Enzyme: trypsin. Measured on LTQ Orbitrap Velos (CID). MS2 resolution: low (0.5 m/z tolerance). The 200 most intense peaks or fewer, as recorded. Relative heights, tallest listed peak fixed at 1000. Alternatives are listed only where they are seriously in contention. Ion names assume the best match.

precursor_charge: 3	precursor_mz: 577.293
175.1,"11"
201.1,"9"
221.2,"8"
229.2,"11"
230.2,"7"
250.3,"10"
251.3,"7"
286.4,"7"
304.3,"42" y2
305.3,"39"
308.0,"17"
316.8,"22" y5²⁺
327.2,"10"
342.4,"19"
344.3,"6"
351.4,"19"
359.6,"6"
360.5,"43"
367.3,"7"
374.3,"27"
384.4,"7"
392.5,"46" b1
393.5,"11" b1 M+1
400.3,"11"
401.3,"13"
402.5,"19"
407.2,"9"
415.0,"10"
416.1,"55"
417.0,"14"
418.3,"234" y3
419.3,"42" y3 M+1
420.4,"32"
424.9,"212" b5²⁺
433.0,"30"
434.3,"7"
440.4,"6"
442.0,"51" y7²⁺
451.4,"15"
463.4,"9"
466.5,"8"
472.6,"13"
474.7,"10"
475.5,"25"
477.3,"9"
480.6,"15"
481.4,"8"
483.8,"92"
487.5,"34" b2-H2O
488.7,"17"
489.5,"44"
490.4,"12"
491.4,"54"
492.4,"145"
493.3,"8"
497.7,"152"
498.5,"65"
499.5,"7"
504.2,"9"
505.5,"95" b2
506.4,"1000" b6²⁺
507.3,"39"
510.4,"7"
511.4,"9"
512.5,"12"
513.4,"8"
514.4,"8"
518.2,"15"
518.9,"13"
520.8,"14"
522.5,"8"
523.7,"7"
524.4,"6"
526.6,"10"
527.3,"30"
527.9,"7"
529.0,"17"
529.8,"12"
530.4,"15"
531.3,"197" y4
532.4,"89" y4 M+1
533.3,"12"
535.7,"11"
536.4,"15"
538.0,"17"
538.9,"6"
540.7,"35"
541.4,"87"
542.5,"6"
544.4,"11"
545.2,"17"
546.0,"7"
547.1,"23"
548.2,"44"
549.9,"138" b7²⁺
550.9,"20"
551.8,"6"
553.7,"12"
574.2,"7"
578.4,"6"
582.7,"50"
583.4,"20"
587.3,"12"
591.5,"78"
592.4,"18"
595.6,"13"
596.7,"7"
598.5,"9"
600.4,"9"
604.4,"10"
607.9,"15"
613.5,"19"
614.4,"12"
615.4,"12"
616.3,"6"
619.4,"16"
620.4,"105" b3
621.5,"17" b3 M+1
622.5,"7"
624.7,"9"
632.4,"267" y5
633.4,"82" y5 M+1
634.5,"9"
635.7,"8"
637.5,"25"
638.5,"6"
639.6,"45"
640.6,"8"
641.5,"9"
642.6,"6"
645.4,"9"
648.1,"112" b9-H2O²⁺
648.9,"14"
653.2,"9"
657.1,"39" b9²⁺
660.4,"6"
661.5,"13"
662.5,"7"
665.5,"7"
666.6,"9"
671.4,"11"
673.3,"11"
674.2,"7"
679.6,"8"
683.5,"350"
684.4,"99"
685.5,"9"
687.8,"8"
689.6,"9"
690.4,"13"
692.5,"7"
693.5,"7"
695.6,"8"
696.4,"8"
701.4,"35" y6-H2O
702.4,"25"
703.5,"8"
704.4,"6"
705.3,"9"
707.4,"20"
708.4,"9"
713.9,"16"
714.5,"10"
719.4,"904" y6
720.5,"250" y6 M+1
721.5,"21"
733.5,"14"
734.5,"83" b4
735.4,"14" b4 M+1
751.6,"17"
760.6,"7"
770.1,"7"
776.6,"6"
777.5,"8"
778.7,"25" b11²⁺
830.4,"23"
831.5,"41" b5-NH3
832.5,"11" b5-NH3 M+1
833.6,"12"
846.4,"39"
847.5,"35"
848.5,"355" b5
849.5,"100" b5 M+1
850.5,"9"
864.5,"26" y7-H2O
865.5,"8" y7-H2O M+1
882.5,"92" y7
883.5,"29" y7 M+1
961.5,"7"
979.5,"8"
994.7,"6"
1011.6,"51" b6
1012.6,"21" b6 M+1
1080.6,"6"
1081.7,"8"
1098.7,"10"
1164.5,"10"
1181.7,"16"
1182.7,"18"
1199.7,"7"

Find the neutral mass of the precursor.
From (m/z − 1.00728) × 3 we get 1728.857 Da.

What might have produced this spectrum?
(+304.21)-SLDNNYSTLNER, near certain, 99%

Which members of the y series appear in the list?
y2, y3, y4, y5, y6 and y7.